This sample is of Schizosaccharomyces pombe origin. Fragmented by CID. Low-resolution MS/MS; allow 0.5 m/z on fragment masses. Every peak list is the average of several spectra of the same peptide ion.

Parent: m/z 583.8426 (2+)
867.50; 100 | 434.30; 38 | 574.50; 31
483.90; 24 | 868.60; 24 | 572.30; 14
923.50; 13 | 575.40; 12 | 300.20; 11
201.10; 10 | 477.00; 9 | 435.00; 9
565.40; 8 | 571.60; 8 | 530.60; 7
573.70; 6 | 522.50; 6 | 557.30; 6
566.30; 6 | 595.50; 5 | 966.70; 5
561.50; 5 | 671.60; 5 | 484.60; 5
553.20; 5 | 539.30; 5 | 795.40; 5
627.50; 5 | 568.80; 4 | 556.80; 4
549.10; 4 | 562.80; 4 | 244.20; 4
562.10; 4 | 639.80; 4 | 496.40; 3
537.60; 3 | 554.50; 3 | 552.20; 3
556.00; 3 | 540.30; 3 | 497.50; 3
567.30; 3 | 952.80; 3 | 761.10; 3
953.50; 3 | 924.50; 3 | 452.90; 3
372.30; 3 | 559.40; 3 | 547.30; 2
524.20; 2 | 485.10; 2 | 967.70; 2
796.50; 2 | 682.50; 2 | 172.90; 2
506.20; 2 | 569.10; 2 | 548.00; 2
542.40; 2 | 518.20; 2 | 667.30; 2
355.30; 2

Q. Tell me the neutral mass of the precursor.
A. Subtract 1.00728 from the m/z and multiply the result by 2: 1165.671 Da.

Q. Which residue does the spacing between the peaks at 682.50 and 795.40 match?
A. The separation is 112.90, consistent with leucine or isoleucine (L/I) at residue mass 113.08.

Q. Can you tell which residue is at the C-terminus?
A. Lysine, K.

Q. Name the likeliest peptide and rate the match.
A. AEVPVVSLQPK (99%)

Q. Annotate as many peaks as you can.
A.
201.10	b2
244.20	y2
300.20	b3
355.30	y3-NH3
372.30	y3
434.30	y8(2+)
483.90	y9(2+)
496.40	b5
572.30	y5
574.50	precursor-H2O(2+)
595.50	b6
682.50	b7
795.40	b8
796.50	b8 M+1
867.50	y8
868.60	y8 M+1
923.50	b9
924.50	b9 M+1
966.70	y9
967.70	y9 M+1

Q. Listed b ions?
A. b2, b3, b5, b6, b7, b8 and b9.

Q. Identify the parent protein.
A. Mediator of RNA polymerase II transcription subunit 11 (med11, Q9P6Q0), residues 82 to 92.